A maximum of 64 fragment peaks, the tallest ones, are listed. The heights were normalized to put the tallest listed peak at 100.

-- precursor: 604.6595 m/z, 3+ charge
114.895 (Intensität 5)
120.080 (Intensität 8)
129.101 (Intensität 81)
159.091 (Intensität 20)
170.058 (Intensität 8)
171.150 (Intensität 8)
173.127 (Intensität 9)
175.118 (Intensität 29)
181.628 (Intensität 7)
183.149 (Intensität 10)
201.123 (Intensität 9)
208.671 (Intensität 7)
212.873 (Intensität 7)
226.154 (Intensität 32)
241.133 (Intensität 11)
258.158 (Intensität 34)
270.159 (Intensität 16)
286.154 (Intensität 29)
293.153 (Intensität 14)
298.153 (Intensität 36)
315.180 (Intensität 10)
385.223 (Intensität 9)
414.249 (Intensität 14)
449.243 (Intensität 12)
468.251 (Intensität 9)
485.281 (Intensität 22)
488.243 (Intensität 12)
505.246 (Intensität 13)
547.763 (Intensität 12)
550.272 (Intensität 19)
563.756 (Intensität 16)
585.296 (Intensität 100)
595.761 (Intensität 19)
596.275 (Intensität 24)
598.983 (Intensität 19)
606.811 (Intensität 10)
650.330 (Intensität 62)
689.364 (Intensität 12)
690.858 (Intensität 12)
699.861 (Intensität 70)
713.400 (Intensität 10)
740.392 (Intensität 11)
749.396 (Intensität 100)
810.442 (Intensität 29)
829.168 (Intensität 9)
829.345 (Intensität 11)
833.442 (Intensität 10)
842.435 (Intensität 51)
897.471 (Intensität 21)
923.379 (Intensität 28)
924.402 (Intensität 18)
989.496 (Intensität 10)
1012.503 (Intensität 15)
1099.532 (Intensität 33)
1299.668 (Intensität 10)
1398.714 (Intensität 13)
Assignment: KWVVSISDSPKPPSER
Confidence: 0.99
Modified residues: none | Molecular formula: C81H130N22O25 | Calculated monoisotopic mass: 1810.9577 Da | Precursor mass error: -0.6 ppm | Intensity explained: 68% | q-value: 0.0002 | Residues whose order the peaks leave open: P13-E15
Ions assigned: 159.09 -> imm. W | 173.13 -> int SI-CO | 175.12 -> y1 | 201.12 -> int SI | 226.15 -> int PK | 258.16 -> int WV-CO | 286.15 -> int WV | 293.15 -> y5++ | 298.15 -> b2-NH3 | 315.18 -> b2 | 385.22 -> int WVV | 414.25 -> b3 | 449.24 -> y8++ | 488.24 -> y4 | 550.27 -> y10++ | 585.30 -> y5 | 598.98 -> precursor-NH3+++ | 606.81 -> y11++ | 650.33 -> y12++ | 690.86 -> y13-H2O++ | 699.86 -> y13++ | 713.40 -> y6 | 740.39 -> y14-H2O++ | 749.40 -> y14++ | 810.44 -> y7 | 842.44 -> y15++ | 897.47 -> y8 | 1012.50 -> y9 | 1099.53 -> y10 | 1398.71 -> y13

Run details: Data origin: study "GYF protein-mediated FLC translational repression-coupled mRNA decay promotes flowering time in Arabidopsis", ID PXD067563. The sample was sourced from Arabidopsis thaliana. GFP-Trap immunoprecipitation followed by mass spectrometry was used to identify proteins interacting with the GYF1 protein, which regulates FLC mRNA decay and translation and thereby flowering time in Arabidopsis. One-week-old gyf-1 seedlings complemented with pGYF1-GYF1-GFP were compared with wild-type seedlings lacking the GFP fusion, which served as a background control. Conditions of this sample: material: seedlings; time: 1 week old; genotype: wild type; treatment: GFP-Trap pull-down; extract: GFP-Trap immunoprecipitate, on-bead digest. enzyme=trypsin. Acquired on Orbitrap Eclipse with HCD.